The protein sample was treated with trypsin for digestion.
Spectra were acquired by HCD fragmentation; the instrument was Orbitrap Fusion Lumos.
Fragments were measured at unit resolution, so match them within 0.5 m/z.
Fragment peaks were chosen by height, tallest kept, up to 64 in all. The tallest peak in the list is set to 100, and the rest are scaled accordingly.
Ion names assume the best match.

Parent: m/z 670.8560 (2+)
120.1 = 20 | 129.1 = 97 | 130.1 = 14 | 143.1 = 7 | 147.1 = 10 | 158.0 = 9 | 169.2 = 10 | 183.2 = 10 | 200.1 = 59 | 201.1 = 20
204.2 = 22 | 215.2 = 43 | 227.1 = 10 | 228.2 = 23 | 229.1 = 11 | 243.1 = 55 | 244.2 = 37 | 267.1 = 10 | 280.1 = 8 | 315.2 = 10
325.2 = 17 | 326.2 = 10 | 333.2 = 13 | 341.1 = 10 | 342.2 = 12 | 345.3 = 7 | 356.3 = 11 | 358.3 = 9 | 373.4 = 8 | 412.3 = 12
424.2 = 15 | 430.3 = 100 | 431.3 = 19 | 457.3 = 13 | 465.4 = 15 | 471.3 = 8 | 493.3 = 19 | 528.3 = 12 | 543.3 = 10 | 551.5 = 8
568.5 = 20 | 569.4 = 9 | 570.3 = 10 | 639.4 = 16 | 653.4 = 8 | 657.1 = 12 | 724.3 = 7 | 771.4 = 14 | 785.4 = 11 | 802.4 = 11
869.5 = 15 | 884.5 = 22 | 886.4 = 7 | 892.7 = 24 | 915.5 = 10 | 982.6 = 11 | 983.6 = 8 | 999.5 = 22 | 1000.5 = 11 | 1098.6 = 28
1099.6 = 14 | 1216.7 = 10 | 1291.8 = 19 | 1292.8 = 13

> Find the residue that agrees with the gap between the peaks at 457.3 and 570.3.
Spacing 113.0 -> leucine or isoleucine (L/I), residue mass 113.1.

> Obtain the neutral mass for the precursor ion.
M = (m/z − 1.00728) × 2 = 1339.697 Da.

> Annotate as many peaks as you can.
y1 +K (147.1) | y2 +G (204.2) | y3 +E (333.2) | y4 +P (430.3) | y5 +I (543.3) | y7 +NN (771.4) | y8 +L (884.5) | y9 +D (999.5) | y10 +V (1098.6) | b2 +IE (243.1) | b3 +V (342.2) | b4 +D (457.3) | b5 +L (570.3) | y1-H2O (129.1) | y3-H2O (315.2) | y4-H2O (412.3) | a2 (215.2) | y4 isotope (431.3) | y9 isotope (1000.5) | y10 isotope (1099.6)

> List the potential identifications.
  IEVDLNNIPEGK | confident

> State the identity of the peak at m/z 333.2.
m/z 333.2 is labelled y3, which refers to the last 3 residues (EGK), charge 1+.